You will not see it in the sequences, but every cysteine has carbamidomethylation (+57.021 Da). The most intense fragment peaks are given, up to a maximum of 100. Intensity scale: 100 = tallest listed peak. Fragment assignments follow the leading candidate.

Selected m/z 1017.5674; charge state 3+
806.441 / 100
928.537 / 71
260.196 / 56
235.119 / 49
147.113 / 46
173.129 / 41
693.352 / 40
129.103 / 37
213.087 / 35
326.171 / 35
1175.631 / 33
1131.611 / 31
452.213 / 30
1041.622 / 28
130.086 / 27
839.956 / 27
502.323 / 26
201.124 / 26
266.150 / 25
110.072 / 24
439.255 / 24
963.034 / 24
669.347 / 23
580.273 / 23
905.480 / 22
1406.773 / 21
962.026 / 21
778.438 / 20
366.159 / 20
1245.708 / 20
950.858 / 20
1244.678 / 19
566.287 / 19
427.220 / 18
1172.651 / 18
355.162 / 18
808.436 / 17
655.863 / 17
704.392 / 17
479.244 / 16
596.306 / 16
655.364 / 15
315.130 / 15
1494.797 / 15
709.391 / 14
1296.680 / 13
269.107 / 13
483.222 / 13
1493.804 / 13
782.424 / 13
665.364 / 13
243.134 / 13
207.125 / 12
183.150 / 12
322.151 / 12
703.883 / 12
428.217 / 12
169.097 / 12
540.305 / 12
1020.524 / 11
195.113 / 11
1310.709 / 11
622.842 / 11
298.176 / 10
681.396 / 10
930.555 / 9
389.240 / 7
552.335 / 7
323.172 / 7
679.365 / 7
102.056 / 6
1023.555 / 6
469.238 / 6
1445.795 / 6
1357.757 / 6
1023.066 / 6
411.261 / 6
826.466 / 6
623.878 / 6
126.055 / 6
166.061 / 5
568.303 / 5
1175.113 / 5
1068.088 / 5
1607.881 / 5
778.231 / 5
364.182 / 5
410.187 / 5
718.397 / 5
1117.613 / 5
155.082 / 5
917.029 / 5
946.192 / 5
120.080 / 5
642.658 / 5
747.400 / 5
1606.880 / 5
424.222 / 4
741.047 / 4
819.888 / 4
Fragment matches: imm. E = 102.056 | imm. H = 110.072 | y1-H2O = 129.103 | y1-NH3 = 130.086 | y1 = 147.113 | a2 = 173.129 | b2 = 201.124 | y2 = 260.196 | int PPA = 266.150 | b3 = 298.176 | int GEQ = 315.130 | int SPH = 322.151 | int PPAG = 323.172 | int LPD = 326.171 | int PAGE = 355.162 | int PHM = 366.159 | y3 = 389.240 | int LISP = 411.261 | int PLTD = 427.220 | int LLPD = 439.255 | int PPAGE = 452.213 | int PHML = 479.244 | int PAGEQ = 483.222 | y4 = 502.323 | int PLTDL = 540.305 | int PDLLI = 552.335 | int PPAGEQ = 580.273 | int PAGEQL = 596.306 | y11++ = 655.364 | y11++ 13C = 655.863 | int PLTDLE = 669.347 | y12++ = 703.883 | y6 = 718.397 | y13++ = 747.400 | y16++ = 917.029 | y8 = 928.537 | y26+++ = 950.858 | y18++ = 1023.066 | y9 = 1041.622 | y10 = 1172.651 | y12 = 1406.773 | y13 = 1493.804 | y13 13C = 1494.797 | y14 = 1606.880 | y14 13C = 1607.881
Interpretation: SLPPAGEQLLPDLLISPHMLPLTDLEIK
Confidence in the match: very strong, 99%
Close rivals: -
Mods: none
Theoretical neutral mass: 3049.6773 Da
Intensity explained: 52%
Bonds covered: 16 of 27
Source protein: Interferon regulatory factor 5 (IRF5, Q13568)
Species: Homo sapiens
Order taken from the database: S1-L2, P4-L10, P11-D12, P21-L22, T23-D24

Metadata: Sample: Homo sapiens. Fragmentation mode: HCD.